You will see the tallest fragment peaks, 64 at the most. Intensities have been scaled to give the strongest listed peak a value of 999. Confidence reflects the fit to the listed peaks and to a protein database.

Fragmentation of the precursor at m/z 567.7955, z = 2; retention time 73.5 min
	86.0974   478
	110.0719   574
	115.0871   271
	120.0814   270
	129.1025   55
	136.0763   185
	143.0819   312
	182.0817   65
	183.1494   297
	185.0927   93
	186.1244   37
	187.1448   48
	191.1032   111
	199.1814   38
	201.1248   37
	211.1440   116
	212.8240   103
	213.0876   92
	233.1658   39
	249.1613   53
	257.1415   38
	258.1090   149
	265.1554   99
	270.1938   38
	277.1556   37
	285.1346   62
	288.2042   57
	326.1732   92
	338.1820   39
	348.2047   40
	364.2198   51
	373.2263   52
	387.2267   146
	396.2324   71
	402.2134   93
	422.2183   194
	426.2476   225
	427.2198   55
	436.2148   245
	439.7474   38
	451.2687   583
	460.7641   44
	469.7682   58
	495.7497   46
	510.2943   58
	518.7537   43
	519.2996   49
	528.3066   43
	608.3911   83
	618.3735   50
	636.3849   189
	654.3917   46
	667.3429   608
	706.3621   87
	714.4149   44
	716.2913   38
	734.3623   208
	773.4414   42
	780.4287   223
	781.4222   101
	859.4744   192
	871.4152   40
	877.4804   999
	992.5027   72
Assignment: AADPLTDLRY
Confidence: 99%
Calculated monoisotopic mass: 1133.5717 Da; Precursor mass error: +4.2 ppm; Matched intensity: 55%; Protein match: Phospholipid-transporting ATPase ABCA7 (ABCA7, Q8IZY2); Protein positions: 489-498; Measured neutral mass: 1133.576 Da; Order not fixed by the main ion series: T6-D7
Identified fragments: 182.0817 (y1), 338.1820 (y2), 451.2687 (y3), 667.3429 (y5), 780.4287 (y6), 877.4804 (y7), 992.5027 (y8), 143.0819 (b2), 258.1090 (b3), 859.4744 (y7-H2O), 115.0871 (a2), 183.1494 (internal PL-CO), 185.0927 (internal DP-CO), 211.1440 (internal PL), 213.0876 (internal DP), 270.1938 (internal LR), 326.1732 (internal DPL), 427.2198 (internal DPLT), 86.0974 (L/I immonium), 136.0763 (Y immonium)

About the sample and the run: Origin (species): Homo sapiens. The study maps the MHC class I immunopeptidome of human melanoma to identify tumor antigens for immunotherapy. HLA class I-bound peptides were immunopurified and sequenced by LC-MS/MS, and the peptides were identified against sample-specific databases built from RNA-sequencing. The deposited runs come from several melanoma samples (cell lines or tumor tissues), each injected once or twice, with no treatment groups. Sample conditions: extract: MHC class I immunoprecipitated peptides. The analysis was done without digesting the sample with a protease. Instrument | orbitrap.